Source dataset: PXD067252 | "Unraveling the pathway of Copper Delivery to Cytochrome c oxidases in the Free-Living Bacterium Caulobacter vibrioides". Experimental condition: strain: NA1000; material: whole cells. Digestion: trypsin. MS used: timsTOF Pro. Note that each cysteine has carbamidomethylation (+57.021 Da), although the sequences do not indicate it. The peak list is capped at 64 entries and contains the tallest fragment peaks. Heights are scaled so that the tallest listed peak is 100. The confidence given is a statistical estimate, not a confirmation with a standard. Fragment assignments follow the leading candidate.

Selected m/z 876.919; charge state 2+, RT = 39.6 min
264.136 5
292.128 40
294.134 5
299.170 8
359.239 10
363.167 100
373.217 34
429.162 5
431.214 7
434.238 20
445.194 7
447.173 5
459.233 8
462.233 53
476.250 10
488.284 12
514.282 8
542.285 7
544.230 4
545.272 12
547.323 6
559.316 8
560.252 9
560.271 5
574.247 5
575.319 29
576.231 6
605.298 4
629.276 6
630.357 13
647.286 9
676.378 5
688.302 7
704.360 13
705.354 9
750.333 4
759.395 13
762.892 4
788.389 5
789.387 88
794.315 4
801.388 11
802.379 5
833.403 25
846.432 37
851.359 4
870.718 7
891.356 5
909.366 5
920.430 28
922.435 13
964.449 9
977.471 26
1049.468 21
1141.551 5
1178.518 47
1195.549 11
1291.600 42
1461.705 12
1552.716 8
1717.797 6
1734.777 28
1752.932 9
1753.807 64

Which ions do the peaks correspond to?
y3 at 373.217, y5 at 545.272, y7 at 789.387, y8 at 920.430, y9 at 1049.468, y10 at 1178.518, y11 at 1291.600, y13 at 1461.705, b2 at 292.128, b3 at 363.167, b4 at 462.233, b5 at 575.319, b6 at 704.360, b7 at 833.403, b8 at 964.449, a2 at 264.136, a4 at 434.238, a5 at 547.323, int QAV at 299.170

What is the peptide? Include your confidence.
YQAVIEEMPFGDPTR
How sure: 0.99
Competing matches: none found
Looks chimeric with: TTLDESMMSEAAEIAR (2+), giving y3 at 359.239, b4 at 431.214, y4 at 488.284, y5 at 559.316, b5 at 560.252, y6 at 630.357, b6 at 647.286, y7 at 759.395, y8 at 846.432, b8 at 909.366, y9 at 977.471, y11 at 1195.549